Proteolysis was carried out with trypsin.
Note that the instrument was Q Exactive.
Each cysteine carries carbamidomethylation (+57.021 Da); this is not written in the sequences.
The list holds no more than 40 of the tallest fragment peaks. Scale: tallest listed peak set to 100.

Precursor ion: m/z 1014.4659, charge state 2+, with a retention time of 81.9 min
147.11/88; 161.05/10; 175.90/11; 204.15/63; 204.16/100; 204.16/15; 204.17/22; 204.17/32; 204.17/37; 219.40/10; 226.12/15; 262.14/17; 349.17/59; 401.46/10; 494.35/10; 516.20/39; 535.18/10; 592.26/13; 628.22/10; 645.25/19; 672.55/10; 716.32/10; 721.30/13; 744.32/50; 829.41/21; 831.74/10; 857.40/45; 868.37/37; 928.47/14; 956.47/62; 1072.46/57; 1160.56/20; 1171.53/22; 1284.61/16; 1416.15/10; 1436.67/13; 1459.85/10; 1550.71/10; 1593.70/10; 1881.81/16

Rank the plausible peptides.
ERDDEVIVGFFENESDK (0.99)

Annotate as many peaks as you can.
m/z 147.11: y1
m/z 262.14: y2
m/z 349.17: y3
m/z 516.20: b4
m/z 592.26: y5
m/z 628.22: b5-NH3
m/z 645.25: b5
m/z 716.32: a6
m/z 721.30: y6
m/z 744.32: b6
m/z 829.41: a7
m/z 857.40: b7
m/z 868.37: y7
m/z 928.47: a8
m/z 956.47: b8
m/z 1072.46: y9
m/z 1160.56: b10
m/z 1171.53: y10
m/z 1284.61: y11
m/z 1436.67: b12
m/z 1550.71: b13
m/z 1881.81: b16